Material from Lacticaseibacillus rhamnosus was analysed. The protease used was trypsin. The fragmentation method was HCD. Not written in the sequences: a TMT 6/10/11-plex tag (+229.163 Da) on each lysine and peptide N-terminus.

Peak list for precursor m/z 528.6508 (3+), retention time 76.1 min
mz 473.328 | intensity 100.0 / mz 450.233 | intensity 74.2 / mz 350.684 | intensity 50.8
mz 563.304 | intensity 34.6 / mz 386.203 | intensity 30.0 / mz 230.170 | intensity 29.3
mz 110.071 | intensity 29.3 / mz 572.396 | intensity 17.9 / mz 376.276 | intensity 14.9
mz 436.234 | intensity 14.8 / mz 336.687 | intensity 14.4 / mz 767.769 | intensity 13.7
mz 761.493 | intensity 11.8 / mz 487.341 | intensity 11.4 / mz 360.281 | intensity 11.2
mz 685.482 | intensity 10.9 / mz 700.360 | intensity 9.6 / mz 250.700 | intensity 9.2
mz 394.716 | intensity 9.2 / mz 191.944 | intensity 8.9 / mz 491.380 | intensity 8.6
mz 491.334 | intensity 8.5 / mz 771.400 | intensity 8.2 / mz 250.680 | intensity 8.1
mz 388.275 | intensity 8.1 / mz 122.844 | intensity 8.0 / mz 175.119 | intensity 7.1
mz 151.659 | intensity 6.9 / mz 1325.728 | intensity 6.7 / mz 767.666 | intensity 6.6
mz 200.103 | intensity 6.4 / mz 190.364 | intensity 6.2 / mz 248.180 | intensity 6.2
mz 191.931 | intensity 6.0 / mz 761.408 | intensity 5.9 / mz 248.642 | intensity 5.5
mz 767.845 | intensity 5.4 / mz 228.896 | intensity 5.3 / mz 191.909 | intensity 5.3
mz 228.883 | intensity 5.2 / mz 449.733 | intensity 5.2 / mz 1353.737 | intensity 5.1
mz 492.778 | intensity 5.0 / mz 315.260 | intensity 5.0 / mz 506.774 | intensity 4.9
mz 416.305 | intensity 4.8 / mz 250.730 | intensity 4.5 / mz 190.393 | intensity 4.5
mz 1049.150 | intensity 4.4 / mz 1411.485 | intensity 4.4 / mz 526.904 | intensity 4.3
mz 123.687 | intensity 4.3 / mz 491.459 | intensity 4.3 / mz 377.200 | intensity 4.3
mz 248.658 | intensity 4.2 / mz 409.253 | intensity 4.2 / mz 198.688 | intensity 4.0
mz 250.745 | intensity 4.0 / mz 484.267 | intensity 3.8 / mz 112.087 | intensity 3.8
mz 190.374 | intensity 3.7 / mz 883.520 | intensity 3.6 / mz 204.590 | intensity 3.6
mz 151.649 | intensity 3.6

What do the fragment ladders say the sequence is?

The 3+ precursor ion, m/z 528.6508, has neutral mass 1582.931 Da.

y series, C-terminal residue first, counted from water plus a proton (19.018):
y1 376.276: +357.258 = K(+229.16)
y2 473.328: +97.052 = P
y3 572.396: +99.068 = V
y4 685.482: +113.086 = L/I
Delta (MH+ - last y): 898.46 = an unread stretch

Take a proton (1.007) as the start and read the b series from the N-terminus:
b ion 563.304: +562.297 = a gap (could be F + W, or M(+15.99) + W, after taking off the terminal +229.16, in either order)
b ion 700.360: +137.056 = H
b ion 771.400: +71.040 = A

Between the cleavages of b 771.400 and y 685.482, by the precursor mass: 128.06 = Q

Partial sequence: [gap 562.297]HAQLVPK. L = Leu or Ile.

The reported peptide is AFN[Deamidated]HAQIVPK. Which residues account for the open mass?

562.297: [TMT6plex]-AFN[Deamidated], 562.295 by calculation
Whole peptide: calculated 1582.924 Da, measured 1582.931.

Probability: 0.95
Assignments: 376.276 y1 +K, 473.328 y2 +P, 572.396 y3 +V, 685.482 y4 +I, 563.304 b3 +AFN[Deamidated], 700.360 b4 +H, 350.684 b4++, 771.400 b5 +A, 386.203 b5++, 450.233 b6++ +Q, 506.774 b7++ +I, 377.200 b5-H2O++, 200.103 int. AQ, 110.071 immonium H, 230.170 intact tag